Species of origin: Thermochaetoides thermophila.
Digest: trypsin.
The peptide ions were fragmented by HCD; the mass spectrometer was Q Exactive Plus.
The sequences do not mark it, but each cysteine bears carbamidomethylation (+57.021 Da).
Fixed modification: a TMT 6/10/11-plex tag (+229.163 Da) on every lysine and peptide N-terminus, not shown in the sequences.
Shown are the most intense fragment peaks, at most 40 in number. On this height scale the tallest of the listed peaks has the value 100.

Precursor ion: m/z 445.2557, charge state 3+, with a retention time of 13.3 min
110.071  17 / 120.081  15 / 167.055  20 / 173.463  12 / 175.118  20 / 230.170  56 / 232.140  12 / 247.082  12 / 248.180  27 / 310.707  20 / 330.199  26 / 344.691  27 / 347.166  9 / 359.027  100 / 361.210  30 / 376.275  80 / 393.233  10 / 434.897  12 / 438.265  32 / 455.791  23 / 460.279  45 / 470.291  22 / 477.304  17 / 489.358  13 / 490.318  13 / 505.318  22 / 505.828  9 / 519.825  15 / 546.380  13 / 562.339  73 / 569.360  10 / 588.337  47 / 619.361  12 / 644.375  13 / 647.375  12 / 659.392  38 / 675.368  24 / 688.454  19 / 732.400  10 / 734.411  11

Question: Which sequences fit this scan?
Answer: MVQSPGEK
How sure: 0.99

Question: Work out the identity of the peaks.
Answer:
- 376.275: y1
- 505.318: y2
- 562.339: y3
- 659.392: y4
- 330.199: y4 2+
- 361.210: b1
- 460.279: b2
- 588.337: b3
- 675.368: b4
- 647.375: a4
- 230.170: intact tag

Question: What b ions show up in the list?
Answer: b1, b2, b3 and b4.